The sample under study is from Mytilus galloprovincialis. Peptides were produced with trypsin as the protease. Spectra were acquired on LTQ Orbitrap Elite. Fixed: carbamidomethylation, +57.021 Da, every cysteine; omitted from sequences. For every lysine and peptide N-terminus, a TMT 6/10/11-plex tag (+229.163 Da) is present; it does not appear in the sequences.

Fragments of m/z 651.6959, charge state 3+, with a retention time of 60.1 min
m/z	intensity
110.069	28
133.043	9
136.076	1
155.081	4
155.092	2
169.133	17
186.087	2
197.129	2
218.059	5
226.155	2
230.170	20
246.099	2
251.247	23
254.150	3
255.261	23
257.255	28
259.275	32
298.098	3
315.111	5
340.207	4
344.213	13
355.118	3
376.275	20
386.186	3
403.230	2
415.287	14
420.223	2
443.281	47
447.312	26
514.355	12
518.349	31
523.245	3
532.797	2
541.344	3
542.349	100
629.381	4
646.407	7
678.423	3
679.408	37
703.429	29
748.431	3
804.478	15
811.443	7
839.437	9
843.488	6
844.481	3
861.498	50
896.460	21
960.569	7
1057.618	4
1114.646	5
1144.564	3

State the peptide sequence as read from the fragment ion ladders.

Since the precursor at m/z 651.6959 has charge 3+, its neutral mass is 1952.066 Da.

We read the y series from the C-terminus, starting from water plus a proton (19.018):
y1 376.275: +357.257 = K(+229.16)
y2 447.312: +71.037 = A
y3 518.349: +71.037 = A
y4 646.407: +128.058 = Q
y5 703.429: +57.022 = G
y6 804.478: +101.049 = T
y7 861.498: +57.020 = G
y8 960.569: +99.071 = V
y9 1057.618: +97.049 = P
y10 1114.646: +57.028 = G
Whole peptide (MH+) minus the last y ion: 838.43 = an unresolved gap

For the b series, read from the N-terminus and start from a proton (1.007):
b1 344.213: +343.206 = N with the terminal +229.16
b2 443.281: +99.068 = V
b3 542.349: +99.068 = V
b4 679.408: +137.059 = H
b5 839.437: +160.029 = C(+57.02)
b6 896.460: +57.023 = G

Assigned peptide NVVHCGPVGTGQAAK, theoretical mass 1952.067 Da.

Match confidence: 0.99
Ion assignments: 542.349 -> b3, 861.498 -> y7, 443.281 -> b2, 679.408 -> b4, 518.349 -> y3, 703.429 -> y5, 110.069 -> imm. H, 447.312 -> y2, 896.460 -> b6, 230.170 -> whole tag, 376.275 -> y1, 169.133 -> internal PV-CO, 804.478 -> y6, 415.287 -> a2, 344.213 -> b1, 514.355 -> a3, 839.437 -> b5, 133.043 -> imm. C(cam), 811.443 -> a5, 960.569 -> y8, 646.407 -> y4, 843.488 -> y7-H2O, 218.059 -> internal CG, 315.111 -> internal CGP, 1114.646 -> y10, 629.381 -> y4-NH3, 155.081 -> internal GP, 1057.618 -> y9, 340.207 -> b4++, 254.150 -> internal GPV, 298.098 -> internal HC, 355.118 -> internal HCG, 420.223 -> b5++, 197.129 -> internal PV, 186.087 -> internal GQ